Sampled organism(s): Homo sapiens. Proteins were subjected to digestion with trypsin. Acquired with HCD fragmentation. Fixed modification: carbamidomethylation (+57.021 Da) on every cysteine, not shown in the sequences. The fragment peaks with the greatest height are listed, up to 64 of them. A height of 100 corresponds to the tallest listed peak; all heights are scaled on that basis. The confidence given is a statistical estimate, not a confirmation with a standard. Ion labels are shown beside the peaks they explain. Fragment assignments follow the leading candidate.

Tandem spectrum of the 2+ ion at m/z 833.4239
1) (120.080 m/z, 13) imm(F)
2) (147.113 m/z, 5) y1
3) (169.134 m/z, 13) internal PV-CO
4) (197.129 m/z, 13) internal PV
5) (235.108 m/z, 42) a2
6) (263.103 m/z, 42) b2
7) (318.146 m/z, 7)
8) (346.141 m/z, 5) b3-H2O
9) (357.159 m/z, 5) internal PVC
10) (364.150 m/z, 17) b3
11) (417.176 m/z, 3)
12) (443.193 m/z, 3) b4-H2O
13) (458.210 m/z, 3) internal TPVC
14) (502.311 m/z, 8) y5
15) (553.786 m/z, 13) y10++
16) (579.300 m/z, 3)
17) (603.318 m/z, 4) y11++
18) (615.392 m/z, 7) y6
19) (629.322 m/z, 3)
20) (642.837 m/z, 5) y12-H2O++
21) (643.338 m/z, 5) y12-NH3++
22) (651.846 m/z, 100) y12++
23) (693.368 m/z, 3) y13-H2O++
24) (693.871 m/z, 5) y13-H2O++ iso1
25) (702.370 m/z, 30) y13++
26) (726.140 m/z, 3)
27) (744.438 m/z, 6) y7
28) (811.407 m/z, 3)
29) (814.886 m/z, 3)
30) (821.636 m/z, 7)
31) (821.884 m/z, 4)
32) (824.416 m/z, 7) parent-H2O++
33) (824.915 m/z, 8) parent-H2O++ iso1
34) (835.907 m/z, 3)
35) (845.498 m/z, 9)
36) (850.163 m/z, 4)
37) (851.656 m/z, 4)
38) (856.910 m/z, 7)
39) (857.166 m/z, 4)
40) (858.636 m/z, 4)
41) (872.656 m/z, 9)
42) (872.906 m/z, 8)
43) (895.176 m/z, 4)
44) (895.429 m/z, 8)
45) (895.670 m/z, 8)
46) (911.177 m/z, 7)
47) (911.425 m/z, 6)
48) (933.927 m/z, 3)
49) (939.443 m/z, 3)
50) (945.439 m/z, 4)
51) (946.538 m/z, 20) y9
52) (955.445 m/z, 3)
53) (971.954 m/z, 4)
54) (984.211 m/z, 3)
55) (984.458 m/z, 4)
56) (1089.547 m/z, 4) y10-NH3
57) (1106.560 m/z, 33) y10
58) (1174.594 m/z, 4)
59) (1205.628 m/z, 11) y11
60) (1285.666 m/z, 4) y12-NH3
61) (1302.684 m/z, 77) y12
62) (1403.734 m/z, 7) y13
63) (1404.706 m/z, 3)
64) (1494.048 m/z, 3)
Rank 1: DFTPVCTTELGRAAK
Posterior probability: 90%
Modified residues: only the fixed ones; Theoretical neutral mass: 1664.8192 Da; Explained intensity: 77%; Cleavages seen: 9 of 14; Taxon: Homo sapiens; Residues the ladder does not order: D1-F2, G11-A14